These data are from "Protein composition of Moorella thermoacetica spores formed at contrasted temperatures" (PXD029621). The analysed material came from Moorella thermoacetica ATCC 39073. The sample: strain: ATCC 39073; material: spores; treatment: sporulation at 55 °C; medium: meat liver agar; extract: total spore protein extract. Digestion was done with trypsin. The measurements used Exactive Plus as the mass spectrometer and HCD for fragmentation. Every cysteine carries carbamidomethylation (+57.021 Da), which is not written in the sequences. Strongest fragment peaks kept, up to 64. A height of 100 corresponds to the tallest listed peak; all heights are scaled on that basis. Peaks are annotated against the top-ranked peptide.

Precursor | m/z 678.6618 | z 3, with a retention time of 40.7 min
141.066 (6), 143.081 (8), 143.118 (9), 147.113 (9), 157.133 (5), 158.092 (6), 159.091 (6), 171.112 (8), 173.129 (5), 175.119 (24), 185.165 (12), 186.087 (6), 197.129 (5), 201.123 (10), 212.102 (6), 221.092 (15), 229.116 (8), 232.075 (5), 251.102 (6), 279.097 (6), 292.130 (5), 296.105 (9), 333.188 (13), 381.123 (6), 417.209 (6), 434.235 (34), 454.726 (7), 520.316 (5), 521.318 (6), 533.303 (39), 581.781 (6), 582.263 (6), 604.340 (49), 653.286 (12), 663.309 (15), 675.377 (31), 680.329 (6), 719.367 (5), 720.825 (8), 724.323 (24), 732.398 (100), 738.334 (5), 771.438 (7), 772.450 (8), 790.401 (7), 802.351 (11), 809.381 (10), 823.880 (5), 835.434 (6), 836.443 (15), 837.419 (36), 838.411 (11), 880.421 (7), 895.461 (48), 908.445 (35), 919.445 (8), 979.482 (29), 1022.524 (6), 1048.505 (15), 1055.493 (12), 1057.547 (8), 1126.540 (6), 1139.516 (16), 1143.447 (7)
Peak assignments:
  175.119 y1 +R
  333.188 y3 +GT
  434.235 y4 +T
  533.303 y5 +V
  604.340 y6 +A
  675.377 y7 +A
  732.398 y8 +G
  895.461 y9 +Y
  1055.493 y10 +C
  1126.540 y11 +A
  229.116 b2 +VE
  653.286 b6
  724.323 b7 +A
  908.445 b9 +LA
  454.726 b9^2
  979.482 b10 +A
  1139.516 b11 +C
  158.092 y1-NH3
  417.209 y4-NH3
  201.123 a2
  143.081 internal-AA
  143.118 internal-AV-CO
  171.112 internal-AV
  221.092 internal-YG
  232.075 internal-AC
  292.130 internal-YGA
  381.123 internal-CYG
What it could be:
* VESEHAALAACYGAAVTGTR, 99%
Formula: C85H136N26O30S | Monoisotopic mass: 2032.9636 Da | Error: -0.0 ppm | Intensity explained: 64% | Measured neutral mass: 2032.964 Da